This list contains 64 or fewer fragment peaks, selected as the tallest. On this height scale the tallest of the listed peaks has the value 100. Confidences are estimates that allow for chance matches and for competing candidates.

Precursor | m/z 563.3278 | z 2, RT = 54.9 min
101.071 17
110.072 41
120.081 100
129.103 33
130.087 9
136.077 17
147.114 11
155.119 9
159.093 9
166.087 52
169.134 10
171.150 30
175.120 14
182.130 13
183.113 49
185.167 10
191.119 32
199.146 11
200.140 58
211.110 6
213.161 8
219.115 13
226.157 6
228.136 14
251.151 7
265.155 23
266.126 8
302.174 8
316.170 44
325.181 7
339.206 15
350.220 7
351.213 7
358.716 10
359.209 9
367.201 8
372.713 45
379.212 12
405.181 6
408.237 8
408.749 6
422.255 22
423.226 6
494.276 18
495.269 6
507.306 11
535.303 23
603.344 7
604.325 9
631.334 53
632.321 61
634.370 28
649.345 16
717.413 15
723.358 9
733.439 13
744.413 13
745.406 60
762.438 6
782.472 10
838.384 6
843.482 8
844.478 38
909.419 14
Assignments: 166.087 y1 +F | 265.155 y2 +V | 228.136 b2 +QV | 649.345 b6 | 325.181 b6^2 | 762.438 b7 +I | 211.110 b2-NH3 | 367.201 b4-NH3 | 494.276 b5-H2O | 495.269 b5-NH3 | 631.334 b6-H2O | 632.321 b6-NH3 | 316.170 b6-H2O^2 | 744.413 b7-H2O | 745.406 b7-NH3 | 372.713 b7-H2O^2 | 843.482 b8-H2O | 844.478 b8-NH3 | 422.255 b8-H2O^2 | 101.071 a1 | 200.140 a2 | 171.150 VV-CO internal | 185.167 IV-CO internal | 199.146 VV internal | 213.161 IV internal | 251.151 HI internal | 266.126 QH internal | 350.220 HIV internal | 379.212 QHI internal | 110.072 imm H | 120.081 imm F
Best hit: QVGVQHIVVF 0.99
Theoretical neutral mass: 1124.6342 Da
Error: +6.1 ppm
Cleavages seen: 5 of 9
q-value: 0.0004
Organism: Saccharomyces cerevisiae
Specificity: one end was not made by the enzyme

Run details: Organism(s): Saccharomyces cerevisiae. Cleaved with trypsin. Fragmentation | HCD.